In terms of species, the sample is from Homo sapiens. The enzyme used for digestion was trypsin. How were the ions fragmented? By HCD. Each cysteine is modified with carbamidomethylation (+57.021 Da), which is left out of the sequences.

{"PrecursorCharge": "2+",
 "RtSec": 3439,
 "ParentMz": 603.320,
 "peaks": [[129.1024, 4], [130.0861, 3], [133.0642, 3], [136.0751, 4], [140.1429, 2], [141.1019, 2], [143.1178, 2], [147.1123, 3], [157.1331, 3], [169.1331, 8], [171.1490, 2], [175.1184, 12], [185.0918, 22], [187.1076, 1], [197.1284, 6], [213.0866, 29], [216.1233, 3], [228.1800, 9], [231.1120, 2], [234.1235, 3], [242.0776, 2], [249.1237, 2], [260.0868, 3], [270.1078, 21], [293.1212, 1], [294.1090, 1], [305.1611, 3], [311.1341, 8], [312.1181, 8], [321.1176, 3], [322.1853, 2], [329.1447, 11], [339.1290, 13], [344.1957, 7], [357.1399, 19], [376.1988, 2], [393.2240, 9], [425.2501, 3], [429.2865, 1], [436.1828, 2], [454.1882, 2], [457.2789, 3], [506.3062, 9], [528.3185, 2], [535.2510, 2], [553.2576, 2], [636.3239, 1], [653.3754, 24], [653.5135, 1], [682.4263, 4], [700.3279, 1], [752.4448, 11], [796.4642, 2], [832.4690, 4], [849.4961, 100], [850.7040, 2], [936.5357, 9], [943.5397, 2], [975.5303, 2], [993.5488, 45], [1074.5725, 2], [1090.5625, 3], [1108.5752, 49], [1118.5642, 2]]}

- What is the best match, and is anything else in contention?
    PDGSPVFIAFR (0.99)

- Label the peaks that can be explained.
  175.1184 (y1), 322.1853 (y2), 393.2240 (y3), 506.3062 (y4), 653.3754 (y5), 752.4448 (y6), 849.4961 (y7), 425.2501 (y7++), 936.5357 (y8), 993.5488 (y9), 1108.5752 (y10), 213.0866 (b2), 270.1078 (b3), 357.1399 (b4), 454.1882 (b5), 553.2576 (b6), 700.3279 (b7), 305.1611 (y2-NH3), 376.1988 (y3-NH3), 832.4690 (y7-NH3), 975.5303 (y9-H2O), 1090.5625 (y10-H2O), 339.1290 (b4-H2O), 436.1828 (b5-H2O), 535.2510 (b6-H2O), 185.0918 (a2), 329.1447 (a4), 169.1331 (internal PV-CO), 197.1284 (internal PV), 242.0776 (internal DGS-H2O), 260.0868 (internal DGS), 344.1957 (internal PVF), 457.2789 (internal PVFI), 528.3185 (internal PVFIA)

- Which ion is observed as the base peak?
  m/z 849.4961 = y7; the last 7 residues (PVFIAFR), charge 1+.